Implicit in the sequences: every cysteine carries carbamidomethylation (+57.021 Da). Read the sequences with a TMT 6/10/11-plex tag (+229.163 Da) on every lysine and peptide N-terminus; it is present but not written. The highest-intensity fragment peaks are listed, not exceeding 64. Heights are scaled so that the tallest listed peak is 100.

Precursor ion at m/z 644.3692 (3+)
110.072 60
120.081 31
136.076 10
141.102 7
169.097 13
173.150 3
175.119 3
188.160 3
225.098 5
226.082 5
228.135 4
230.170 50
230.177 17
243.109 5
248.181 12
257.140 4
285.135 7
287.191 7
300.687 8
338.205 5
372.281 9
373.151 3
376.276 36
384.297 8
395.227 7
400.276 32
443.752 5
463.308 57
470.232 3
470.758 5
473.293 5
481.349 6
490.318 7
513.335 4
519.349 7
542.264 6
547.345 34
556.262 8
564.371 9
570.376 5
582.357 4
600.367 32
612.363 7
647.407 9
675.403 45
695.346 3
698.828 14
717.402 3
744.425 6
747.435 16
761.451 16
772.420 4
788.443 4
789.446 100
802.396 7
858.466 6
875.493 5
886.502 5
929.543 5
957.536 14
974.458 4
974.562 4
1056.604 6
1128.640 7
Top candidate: GLFQNPAVQFHSK
ID confidence: firm, 99%
Mods: only the fixed ones
Precursor error: +1.4 ppm
Matched intensity: 77%
Backbone bonds with an ion: 12 of 12
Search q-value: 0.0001
From protein: FAD synthase (FLAD1, Q8NFF5)
Taxon: Homo sapiens
Neutral mass: 1930.086 Da
What each peak is:
110.072 60 Imm-H
120.081 31 Imm-F
136.076 10 none
141.102 7 internal PA-28
169.097 13 internal PA
173.150 3 none
175.119 3 none
188.160 3 none
225.098 5 internal HS
226.082 5 none
228.135 4 internal VQ
230.170 50 whole tag
230.177 17 none
243.109 5 internal QN
248.181 12 none
257.140 4 internal FH-28
285.135 7 internal FH
287.191 7 b1
300.687 8 y3(2+)
338.205 5 none
372.281 9 a2
373.151 3 none
376.276 36 y1
384.297 8 none
395.227 7 none
400.276 32 b2
443.752 5 none
463.308 57 y2
470.232 3 none
470.758 5 none
473.293 5 none
481.349 6 none
490.318 7 none
513.335 4 none
519.349 7 a3
542.264 6 none
547.345 34 b3
556.262 8 none
564.371 9 none
570.376 5 none
582.357 4 y3-18
600.367 32 y3
612.363 7 none
647.407 9 a4
675.403 45 b4
695.346 3 none
698.828 14 none
717.402 3 none
744.425 6 none
747.435 16 y4
761.451 16 a5
772.420 4 b5-17
788.443 4 none
789.446 100 b5
802.396 7 none
858.466 6 y5-17
875.493 5 y5
886.502 5 b6
929.543 5 a7
957.536 14 b7
974.458 4 none
974.562 4 y6
1056.604 6 b8
1128.640 7 none

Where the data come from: Sampled organism(s): Homo sapiens. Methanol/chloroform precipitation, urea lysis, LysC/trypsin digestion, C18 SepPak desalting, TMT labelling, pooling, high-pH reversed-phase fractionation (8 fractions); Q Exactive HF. Sample details: run type: fraction series; material: cells; fraction: 8. Enzymatic digestion was performed using trypsin. The spectra come from Q Exactive HF, and fragmentation was by HCD.